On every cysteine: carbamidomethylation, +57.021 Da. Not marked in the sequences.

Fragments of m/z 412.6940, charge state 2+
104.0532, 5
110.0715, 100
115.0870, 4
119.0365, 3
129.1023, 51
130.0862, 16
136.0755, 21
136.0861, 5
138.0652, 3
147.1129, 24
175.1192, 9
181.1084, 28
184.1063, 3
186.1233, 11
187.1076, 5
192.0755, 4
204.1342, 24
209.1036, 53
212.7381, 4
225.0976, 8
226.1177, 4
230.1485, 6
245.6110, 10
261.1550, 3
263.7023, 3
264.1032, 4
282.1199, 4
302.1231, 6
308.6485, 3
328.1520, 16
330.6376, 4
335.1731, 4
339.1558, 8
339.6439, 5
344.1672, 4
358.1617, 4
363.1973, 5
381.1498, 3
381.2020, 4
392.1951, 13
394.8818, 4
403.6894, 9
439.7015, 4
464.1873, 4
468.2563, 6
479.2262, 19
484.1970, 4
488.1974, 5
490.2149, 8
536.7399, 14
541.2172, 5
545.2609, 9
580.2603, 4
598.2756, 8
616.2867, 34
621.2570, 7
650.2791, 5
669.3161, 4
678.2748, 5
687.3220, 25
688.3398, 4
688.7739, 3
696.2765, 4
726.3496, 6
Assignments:
104.0532: imm M
110.0715: imm H
129.1023: y1-H2O
130.0862: y1-NH3
147.1129: y1
181.1084: a2
186.1233: y2-H2O
187.1076: y2-NH3
204.1342: y2
209.1036: b2
225.0976: internal HS
245.6110: b5^2
282.1199: internal HSG
302.1231: b6-H2O^2
308.6485: y6^2
328.1520: b3-H2O
330.6376: b7-H2O^2
335.1731: y3
339.6439: b7^2
344.1672: y7^2
392.1951: y4
403.6894: p-H2O^2
479.2262: y5
490.2149: b5
598.2756: y6-H2O
616.2867: y6
621.2570: b6
650.2791: a7
669.3161: y7-H2O
678.2748: b7
687.3220: y7
First choice: HAHSGMGK (confidence 99%)
Modified residues: none | Monoisotopic mass: 823.3759 Da | Cleavages seen: 7 of 7 | Neutral mass: 823.373 Da | Cleavage: one end was not made by the enzyme | Stretches of unproven order: none

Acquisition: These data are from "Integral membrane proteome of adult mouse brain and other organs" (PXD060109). Origin (species): Mus musculus. Conditions of this sample: genotype: wild type; material: forebrain; extract: integral membrane fraction (carbonate-extracted); time: adult. Protease: trypsin.